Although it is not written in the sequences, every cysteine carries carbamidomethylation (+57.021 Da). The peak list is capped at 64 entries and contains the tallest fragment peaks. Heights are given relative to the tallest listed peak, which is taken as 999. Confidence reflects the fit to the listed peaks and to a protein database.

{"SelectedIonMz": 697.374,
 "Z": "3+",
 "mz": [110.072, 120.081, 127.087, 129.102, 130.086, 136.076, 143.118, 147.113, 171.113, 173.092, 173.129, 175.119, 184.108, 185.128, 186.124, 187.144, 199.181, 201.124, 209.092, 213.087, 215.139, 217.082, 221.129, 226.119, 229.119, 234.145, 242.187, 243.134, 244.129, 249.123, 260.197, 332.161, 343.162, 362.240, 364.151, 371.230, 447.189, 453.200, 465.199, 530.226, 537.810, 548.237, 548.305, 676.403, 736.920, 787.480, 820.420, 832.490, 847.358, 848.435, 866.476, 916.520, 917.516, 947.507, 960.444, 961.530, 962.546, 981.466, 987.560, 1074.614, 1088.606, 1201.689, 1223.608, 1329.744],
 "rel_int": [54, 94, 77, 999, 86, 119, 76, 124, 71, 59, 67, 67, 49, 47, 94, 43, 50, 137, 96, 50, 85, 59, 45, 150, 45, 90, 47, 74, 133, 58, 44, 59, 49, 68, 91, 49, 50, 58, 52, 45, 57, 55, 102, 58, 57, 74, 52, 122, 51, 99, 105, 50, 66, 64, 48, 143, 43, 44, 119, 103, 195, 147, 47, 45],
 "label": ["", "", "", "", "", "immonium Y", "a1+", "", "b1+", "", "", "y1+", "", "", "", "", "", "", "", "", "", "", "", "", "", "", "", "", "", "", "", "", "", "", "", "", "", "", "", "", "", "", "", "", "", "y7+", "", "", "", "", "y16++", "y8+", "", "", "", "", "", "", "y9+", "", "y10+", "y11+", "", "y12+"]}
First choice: (+42.01)-KSTPYAAQITAESALNKVR (probable, 90%)
Mods: acetylation on the N-terminus | Elemental formula: C91H152N26O30 | Share of listed intensity explained: 19% | Bond coverage: 9 of 18 | Order not fixed by the main ion series: S2-T3, P4-A7, S13-V18

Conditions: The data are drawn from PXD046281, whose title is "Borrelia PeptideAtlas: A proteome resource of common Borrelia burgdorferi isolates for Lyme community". Sample source (organism): Borreliella burgdorferi. Sample conditions: run type: fraction series; strain: B31-5A4; extract: total proteome, high pH reversed-phase fractionation; fraction: fraction 10.